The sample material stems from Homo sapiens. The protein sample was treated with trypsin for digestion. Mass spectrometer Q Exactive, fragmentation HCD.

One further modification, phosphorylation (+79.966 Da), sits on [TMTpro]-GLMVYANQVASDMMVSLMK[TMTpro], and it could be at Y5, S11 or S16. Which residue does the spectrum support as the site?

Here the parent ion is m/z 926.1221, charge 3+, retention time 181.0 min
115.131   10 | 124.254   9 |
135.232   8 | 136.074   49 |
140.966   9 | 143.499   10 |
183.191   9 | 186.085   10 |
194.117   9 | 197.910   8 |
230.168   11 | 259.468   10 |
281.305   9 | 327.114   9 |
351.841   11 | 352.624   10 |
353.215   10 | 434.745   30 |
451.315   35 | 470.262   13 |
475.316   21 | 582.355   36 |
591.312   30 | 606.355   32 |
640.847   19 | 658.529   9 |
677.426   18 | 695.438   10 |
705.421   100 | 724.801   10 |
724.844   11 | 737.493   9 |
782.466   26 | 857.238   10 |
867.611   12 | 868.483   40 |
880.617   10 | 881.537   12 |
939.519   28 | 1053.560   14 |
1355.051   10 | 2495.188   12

The site is S11: [TMTpro]-GLMVYANQVAS[Phospho]DMMVSLMK[TMTpro]. Take y4 at 782.466 and y5 at 881.537: this evidence fits S11 and not S16. b5 at 868.483, b6 at 939.519 and b7 at 1053.560 can be explained by S11 but not by Y5.

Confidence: secure, 99%
Fragment annotation: [(705.42, "b4"), (136.07, "Imm-Y"), (868.48, "b5"), (582.36, "y2"), (451.32, "y1"), (606.36, "b3"), (939.52, "b6"), (782.47, "y4"), (475.32, "b2"), (677.43, "y3-H2O"), (1053.56, "b7"), (881.54, "y5"), (186.09, "internal AN"), (695.44, "y3")]